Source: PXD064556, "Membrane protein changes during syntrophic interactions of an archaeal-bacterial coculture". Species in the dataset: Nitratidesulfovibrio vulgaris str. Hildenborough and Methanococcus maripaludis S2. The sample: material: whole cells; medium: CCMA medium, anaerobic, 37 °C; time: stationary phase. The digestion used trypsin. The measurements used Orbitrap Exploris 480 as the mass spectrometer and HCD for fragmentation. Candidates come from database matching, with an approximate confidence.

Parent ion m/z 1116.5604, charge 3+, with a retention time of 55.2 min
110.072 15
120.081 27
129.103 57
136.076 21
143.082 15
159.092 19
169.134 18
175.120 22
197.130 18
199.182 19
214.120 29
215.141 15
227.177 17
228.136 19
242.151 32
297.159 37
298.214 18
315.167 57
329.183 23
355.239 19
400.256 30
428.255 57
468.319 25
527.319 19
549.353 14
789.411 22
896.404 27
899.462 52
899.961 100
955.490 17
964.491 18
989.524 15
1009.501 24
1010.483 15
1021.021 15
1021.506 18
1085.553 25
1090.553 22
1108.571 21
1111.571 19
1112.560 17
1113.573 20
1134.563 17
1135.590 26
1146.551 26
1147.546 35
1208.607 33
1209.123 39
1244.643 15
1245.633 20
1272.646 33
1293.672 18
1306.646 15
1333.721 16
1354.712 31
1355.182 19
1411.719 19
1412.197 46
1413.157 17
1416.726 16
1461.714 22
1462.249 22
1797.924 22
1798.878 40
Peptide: VTNLVDYGAFVELEPGVEGLVHISEMSWTR
Estimated confidence: 0.90
Error: +1.5 ppm
Explained intensity: 38%
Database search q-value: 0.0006
From protein: Small ribosomal subunit protein bS1 (rpsA, Q726F8)
Residues whose order the peaks leave open: V1-N3, D6-F10, V11-E14, P15-L20, S24-T29
Fragment annotation:
- immonium H, 110.072
- immonium F, 120.081
- immonium Y, 136.076
- immonium W, 159.092
- y1, 175.120
- b3-H2O, 297.159
- b3, 315.167
- int(TNL), 329.183
- b4, 428.255
- b5, 527.319
- y7, 896.404
- y16²⁺, 899.462
- y16²⁺+i, 899.961
- y8, 1009.501
- y20²⁺, 1134.563
- y9, 1146.551
- y9+i, 1147.546
- y10, 1245.633
- y16, 1797.924